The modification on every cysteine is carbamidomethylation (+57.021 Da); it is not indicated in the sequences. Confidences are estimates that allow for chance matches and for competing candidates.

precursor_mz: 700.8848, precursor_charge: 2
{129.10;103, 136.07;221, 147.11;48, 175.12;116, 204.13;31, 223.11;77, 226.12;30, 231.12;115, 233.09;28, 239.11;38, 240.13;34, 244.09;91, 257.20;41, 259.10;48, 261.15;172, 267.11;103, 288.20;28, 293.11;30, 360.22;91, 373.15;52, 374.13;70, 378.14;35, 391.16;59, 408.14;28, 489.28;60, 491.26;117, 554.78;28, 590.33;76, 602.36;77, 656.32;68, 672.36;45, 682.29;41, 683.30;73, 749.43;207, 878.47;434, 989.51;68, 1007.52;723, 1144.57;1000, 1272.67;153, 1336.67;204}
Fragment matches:
  175.12 y1
  239.11 int HE-CO
  257.20 b2
  267.11 int HE
  288.20 y2
  489.28 y4
  491.26 b8-H2O^2
  602.36 y5
  749.43 y6
  878.47 y7
  989.51 y8-H2O
  1007.52 y8
  1144.57 y9
  1272.67 y10
Sequence: KKHEEFISNIR
ID confidence: 99%
PTMs: none
Molecular formula: C62H101N19O18
Calculated mass: 1399.7572 Da
Explained intensity: 63%
Bonds covered: 9 of 10
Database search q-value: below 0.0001

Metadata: Recorded for this sample: organism: Cuerna striata; material: spermatostyles (pooled from several males); extract: SDS-PAGE gel slice, in-gel tryptic digest; fraction: gel slice 4. The digestion used trypsin. Data acquired on Orbitrap Fusion Lumos.